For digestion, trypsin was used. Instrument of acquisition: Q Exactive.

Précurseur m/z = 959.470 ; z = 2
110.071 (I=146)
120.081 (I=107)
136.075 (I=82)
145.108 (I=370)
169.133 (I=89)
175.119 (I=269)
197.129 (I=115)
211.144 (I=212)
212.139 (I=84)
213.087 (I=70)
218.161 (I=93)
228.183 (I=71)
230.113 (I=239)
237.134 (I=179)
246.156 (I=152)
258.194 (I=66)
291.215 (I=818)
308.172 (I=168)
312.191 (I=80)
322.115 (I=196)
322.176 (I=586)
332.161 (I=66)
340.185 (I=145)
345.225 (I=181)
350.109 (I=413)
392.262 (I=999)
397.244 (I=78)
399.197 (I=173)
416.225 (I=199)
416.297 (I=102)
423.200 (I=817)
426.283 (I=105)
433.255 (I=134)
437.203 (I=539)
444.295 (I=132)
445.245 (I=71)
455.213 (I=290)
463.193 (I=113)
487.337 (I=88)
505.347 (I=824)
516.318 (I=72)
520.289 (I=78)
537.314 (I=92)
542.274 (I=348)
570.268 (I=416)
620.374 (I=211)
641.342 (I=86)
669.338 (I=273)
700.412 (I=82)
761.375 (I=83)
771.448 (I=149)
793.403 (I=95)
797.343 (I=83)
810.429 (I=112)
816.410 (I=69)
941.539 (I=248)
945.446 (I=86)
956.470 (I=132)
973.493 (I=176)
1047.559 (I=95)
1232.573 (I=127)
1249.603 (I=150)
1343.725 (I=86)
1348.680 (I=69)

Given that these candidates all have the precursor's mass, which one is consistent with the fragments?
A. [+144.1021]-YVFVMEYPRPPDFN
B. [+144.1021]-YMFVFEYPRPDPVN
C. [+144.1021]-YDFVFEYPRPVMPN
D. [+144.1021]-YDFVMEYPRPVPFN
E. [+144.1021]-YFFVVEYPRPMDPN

C = [+144.1021]-YDFVFEYPRPVMPN. Ion types: b and y; matched: 1 for A, 1 for B, 11 for C, 6 for D and 2 for E.

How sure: 0.99
Peak annotations: {"y2+": 230.113, "y7+": 810.429, "y8+": 973.493, "y10+": 1249.603, "y11+": 1348.680, "b1+": 308.172, "b2+": 423.200, "b3+": 570.268, "b4+": 669.338, "b5+": 816.410, "b6+": 945.446, "y2-NH3+": 213.087, "y7-NH3+": 793.403, "y8-NH3+": 956.470, "y10-NH3+": 1232.573, "a3+": 542.274, "a4+": 641.342, "immonium F": 120.081, "immonium Y": 136.075, "intact tag": 145.108}